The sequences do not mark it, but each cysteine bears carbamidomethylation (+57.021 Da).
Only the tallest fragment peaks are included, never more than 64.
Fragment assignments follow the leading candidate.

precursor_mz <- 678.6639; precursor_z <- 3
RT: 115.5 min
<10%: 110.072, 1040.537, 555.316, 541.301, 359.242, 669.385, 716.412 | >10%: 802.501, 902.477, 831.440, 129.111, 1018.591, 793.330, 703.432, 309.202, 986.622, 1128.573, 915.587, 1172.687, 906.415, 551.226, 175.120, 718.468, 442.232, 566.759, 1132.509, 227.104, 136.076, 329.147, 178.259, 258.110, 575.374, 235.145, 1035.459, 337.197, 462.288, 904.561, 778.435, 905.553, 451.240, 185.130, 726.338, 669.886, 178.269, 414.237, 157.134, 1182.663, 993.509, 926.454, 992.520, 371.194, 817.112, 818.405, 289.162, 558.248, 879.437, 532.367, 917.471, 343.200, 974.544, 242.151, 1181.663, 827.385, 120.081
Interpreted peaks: y1 175.12, y4 551.23, y6 793.33, y7 906.42, y8 1035.46, y9 1132.51, y9²⁺ 566.76, b6 716.41, b7 831.44, b8 902.48, b10 1128.57, y9-NH3²⁺ 558.25, imm. F 120.08
Matches:
* FRLEGIDAPELNQSCER (0.99)
Modifications: only the fixed ones
Theoretical neutral mass: 2032.9636 Da
Share of listed intensity explained: 29%
Precursor neutral mass: 2032.970 Da

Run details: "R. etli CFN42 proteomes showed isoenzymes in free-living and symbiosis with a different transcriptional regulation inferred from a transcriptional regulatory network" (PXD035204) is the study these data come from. The material is from Rhizobium etli CFN 42. Sample conditions: strain: CFN42; material: bacteroids from root nodules; setting: symbiosis with Phaseolus vulgaris; time: 18 days post-inoculation. Cleaved with trypsin. Instrument = LTQ; fragmentation = HCD.